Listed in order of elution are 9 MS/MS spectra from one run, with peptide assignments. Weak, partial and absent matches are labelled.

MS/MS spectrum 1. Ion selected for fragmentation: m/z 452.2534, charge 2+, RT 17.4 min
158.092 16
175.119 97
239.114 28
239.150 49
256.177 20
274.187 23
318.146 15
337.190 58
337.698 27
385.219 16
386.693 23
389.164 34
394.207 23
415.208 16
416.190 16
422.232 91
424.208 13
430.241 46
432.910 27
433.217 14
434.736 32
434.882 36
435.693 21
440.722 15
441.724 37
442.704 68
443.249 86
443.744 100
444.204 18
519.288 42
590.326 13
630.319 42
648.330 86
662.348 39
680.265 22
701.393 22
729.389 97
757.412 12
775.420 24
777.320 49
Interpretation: VREGSTVR 40%; else something unlisted 60%
Precursor neutral mass: 902.492 Da
Peak annotations: parent-NH3 2+ at 443.74 | b7 at 729.39 | y1 at 175.12 | parent-H2O 2+ at 443.25 | y6 at 648.33 | b2-NH3 at 239.15 | b6 at 630.32 | y5 at 519.29 | y2 at 274.19 | y7-NH3 2+ at 394.21 | a7 at 701.39 | b2 at 256.18 | b3 at 385.22 | y1-NH3 at 158.09

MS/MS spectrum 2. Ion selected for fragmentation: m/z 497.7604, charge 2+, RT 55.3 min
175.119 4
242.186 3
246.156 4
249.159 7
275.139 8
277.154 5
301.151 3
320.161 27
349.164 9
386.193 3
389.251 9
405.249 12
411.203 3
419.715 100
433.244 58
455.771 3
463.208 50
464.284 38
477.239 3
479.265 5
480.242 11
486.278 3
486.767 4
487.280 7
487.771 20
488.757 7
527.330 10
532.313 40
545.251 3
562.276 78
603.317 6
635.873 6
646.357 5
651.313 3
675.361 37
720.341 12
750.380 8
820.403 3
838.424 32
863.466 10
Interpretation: GVYIVNCAR 98%
Precursor neutral mass: 993.506 Da
Peak annotations: y7 2+ at 419.72 | y5 at 562.28 | b4 at 433.24 | y4 at 463.21 | b5 at 532.31 | y6 at 675.36 | y7 at 838.42 | b3 at 320.16 | a4 at 405.25 | y3 at 349.16 | int YI-CO at 249.16 | parent-H2O 2+ at 488.76 | int YI at 277.15 | b6 at 646.36 | y1 at 175.12 | y2 at 246.16 | y5-NH3 at 545.25 | y7-NH3 2+ at 411.20 | b8 at 820.40

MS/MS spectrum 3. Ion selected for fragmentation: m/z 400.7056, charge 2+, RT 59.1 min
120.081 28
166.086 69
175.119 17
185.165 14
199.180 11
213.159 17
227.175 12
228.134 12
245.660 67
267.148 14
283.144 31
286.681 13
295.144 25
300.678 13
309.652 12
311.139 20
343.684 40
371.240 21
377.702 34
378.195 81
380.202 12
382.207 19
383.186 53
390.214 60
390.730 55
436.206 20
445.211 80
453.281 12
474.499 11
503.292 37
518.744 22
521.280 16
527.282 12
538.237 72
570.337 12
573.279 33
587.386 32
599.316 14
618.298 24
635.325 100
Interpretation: no confident match
Precursor neutral mass: 799.397 Da

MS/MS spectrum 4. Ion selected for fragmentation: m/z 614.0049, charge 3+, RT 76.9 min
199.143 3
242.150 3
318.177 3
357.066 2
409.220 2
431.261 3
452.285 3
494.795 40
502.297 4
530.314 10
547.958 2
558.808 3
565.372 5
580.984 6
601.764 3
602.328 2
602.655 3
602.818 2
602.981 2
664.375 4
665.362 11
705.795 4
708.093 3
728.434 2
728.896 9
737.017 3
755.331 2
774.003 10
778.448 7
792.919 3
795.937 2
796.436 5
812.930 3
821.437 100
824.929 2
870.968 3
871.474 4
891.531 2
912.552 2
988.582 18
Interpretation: VVGQEEALQAVSNAIRR 90%
Precursor neutral mass: 1838.993 Da
Peak annotations: y15 2+ at 821.44 | y13 2+ at 728.90 | y16 3+ at 580.98 | y12 2+ at 664.38 | y16 2+ isotope at 871.47 | y14 2+ at 792.92 | y16 2+ at 870.97 | int LQ at 242.15 | b2 at 199.14 | y15 3+ at 547.96 | b16-NH3 2+ at 824.93

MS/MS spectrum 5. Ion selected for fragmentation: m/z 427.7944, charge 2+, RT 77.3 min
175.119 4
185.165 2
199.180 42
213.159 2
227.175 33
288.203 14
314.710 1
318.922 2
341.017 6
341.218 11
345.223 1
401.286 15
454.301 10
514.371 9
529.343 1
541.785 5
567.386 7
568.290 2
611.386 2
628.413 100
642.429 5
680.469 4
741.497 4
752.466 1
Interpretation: IINLLLR 45%; else LLNLLLR 45%
These differ only by I and L, which have the same mass.
Precursor neutral mass: 853.574 Da
Peak annotations (top candidate): y5 at 628.41 | a2 at 199.18 | b2 at 227.18 | y3 at 401.29 | y2 at 288.20 | b3 at 341.22 | b4 at 454.30 | y4 at 514.37 | b5 at 567.39 | b6 at 680.47 | y1 at 175.12 | y6 at 741.50 | y5-NH3 at 611.39 | y5 2+ at 314.71

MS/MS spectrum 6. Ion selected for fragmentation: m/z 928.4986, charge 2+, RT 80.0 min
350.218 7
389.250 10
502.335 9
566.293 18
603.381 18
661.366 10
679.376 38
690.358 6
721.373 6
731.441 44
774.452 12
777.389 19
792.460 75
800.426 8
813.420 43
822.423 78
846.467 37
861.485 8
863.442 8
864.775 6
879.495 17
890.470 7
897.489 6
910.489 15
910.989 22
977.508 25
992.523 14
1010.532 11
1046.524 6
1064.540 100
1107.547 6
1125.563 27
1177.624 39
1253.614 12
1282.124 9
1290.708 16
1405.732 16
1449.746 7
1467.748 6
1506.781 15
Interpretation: not identified
Precursor neutral mass: 1854.983 Da

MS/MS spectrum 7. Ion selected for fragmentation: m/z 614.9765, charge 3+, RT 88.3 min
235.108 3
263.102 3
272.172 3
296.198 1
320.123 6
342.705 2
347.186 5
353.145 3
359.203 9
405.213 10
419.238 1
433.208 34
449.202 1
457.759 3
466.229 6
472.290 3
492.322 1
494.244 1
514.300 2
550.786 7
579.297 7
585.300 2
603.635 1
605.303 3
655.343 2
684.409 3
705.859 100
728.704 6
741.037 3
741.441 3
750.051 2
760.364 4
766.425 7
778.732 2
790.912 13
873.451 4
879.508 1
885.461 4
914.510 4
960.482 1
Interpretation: DFGIPDFASLHPGGSLGR 50%; else something unlisted 50%
Precursor neutral mass: 1841.908 Da
Peak annotations: y14 2+ at 705.86 | b4 at 433.21 | y16 2+ at 790.91 | a4 at 405.21 | b3 at 320.12 | a2 at 235.11 | b2 at 263.10

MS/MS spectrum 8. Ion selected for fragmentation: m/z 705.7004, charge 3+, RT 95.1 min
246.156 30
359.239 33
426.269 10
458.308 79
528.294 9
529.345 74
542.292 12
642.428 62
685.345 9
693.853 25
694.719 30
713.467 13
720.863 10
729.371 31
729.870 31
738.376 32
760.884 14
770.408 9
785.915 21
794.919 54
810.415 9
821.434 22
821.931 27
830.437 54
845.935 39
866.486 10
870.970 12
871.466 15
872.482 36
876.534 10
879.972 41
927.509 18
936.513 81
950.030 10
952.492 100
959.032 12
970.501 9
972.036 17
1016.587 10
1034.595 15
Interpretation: unknown
Precursor neutral mass: 2114.079 Da

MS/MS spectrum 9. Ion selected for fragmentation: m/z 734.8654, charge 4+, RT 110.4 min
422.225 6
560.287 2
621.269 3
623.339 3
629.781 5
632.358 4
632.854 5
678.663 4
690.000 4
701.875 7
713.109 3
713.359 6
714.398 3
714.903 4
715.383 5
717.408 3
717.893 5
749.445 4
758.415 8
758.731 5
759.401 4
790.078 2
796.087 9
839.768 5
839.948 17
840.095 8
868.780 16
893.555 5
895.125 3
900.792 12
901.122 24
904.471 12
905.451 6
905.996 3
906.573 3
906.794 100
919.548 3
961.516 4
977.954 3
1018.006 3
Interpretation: SMNSMLHTNIEYIEDEIVSLNIKDK 90%
Precursor neutral mass: 2935.432 Da
Peak annotations: y23 3+ at 906.79 | y14 2+ at 839.95 | y22 3+ at 868.78 | y15 2+ at 904.47 | y20 3+ at 796.09 | y21 3+ isotope at 840.10 | y13 2+ at 758.42 | y12 2+ at 701.88 | y24 4+ isotope at 713.36 | y21 3+ at 839.77 | b11 2+ at 629.78 | y24 4+ at 713.11 | b11-NH3 2+ at 621.27

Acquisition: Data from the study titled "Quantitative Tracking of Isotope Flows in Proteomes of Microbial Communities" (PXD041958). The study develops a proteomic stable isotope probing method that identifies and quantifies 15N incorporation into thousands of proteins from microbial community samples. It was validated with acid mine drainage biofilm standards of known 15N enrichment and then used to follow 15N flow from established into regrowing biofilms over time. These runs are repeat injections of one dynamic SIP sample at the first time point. Chemoautotrophic acid mine drainage biofilms grown in laboratory bioreactors with (15NH4)2SO4 as nitrogen source; whole-cell protein extract digested and analysed by LC-MS/MS on an LTQ Orbitrap Velos with Orbitrap MS2. Experimental condition: organism: acid mine drainage microbial community; material: biofilm; time: time point 0; setting: laboratory bioreactor, 40 °C, aerobic. Protease: trypsin. Instrument used: LTQ Orbitrap Velos. Fragmentation used: CID.